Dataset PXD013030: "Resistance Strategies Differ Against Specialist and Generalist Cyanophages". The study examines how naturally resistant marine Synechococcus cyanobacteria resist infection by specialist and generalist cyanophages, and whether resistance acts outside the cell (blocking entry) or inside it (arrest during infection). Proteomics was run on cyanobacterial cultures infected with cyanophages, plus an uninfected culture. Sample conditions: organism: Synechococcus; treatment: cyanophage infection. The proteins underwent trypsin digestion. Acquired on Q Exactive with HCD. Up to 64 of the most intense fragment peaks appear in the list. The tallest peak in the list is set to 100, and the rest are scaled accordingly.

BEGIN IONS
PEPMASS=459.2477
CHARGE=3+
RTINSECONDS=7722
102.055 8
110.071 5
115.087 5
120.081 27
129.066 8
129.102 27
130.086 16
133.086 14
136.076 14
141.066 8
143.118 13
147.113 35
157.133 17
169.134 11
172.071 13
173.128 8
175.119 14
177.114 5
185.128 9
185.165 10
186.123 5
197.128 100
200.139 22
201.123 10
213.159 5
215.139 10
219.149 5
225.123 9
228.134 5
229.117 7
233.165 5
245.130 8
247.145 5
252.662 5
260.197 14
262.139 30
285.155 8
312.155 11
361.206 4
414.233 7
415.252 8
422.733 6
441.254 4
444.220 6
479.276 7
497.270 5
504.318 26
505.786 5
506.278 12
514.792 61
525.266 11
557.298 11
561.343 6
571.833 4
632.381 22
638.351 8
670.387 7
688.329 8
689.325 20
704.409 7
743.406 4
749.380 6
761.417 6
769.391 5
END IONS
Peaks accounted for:
102.055 → Imm-E
120.081 → Imm-F
129.102 → y(1)-H2O
130.086 → y(1)-NH3
147.113 → y(1)
252.662 → y(4)²⁺
260.197 → y(2)
504.318 → y(4)
632.381 → y(5)
743.406 → y(6)-H2O
761.417 → y(6)
Shortlist:
1. [+57.0215]-ELALMEQPFIK	low
2. ELALM[+57.0215]EQPFIK	very low
Same sequence; the site is what is uncertain.